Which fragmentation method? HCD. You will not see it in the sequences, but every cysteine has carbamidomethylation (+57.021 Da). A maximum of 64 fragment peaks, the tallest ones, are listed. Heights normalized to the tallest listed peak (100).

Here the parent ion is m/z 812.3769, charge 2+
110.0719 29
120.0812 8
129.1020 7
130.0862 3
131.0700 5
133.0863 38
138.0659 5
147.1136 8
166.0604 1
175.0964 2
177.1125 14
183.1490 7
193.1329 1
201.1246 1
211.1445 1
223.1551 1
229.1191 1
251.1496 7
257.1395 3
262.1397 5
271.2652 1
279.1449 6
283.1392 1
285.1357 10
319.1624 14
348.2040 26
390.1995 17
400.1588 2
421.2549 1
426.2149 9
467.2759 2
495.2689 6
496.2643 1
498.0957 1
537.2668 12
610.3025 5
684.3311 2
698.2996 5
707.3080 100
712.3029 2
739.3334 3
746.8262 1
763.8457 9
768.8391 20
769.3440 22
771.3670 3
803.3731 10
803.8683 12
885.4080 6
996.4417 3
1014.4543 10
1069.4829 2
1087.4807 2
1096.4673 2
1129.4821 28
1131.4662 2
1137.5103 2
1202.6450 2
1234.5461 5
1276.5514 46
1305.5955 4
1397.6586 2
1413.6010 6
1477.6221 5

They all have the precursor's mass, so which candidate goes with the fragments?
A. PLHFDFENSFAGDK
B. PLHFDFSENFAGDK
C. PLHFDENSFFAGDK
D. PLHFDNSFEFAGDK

C, that is, PLHFDENSFFAGDK.

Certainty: 99%
Assignments: imm H (110.07), imm F (120.08), y1-H2O (129.10), y1-NH3 (130.09), y1 (147.11), a2 (183.15), b2-H2O (193.13), b2 (211.14), internal LH-CO (223.16), internal LH (251.15), internal HF-CO (257.14), y2 (262.14), internal HF (285.14), y3 (319.16), b3 (348.20), y4 (390.20), internal HFD (400.16), a4 (467.28), b4 (495.27), y5 (537.27), b5 (610.30), y6 (684.33), y12-H2O 2+ (698.30), y12 2+ (707.31), b6 (739.33), y13 2+ (763.85), y7 (771.37), parent-H2O 2+ (803.37), parent-NH3 2+ (803.87), y8 (885.41), y9-H2O (996.44), y9 (1014.45), b9-H2O (1069.48), b9 (1087.48), y10 (1129.48), b10 (1234.55), y11 (1276.55), b11 (1305.60), y12 (1413.60), b13 (1477.62)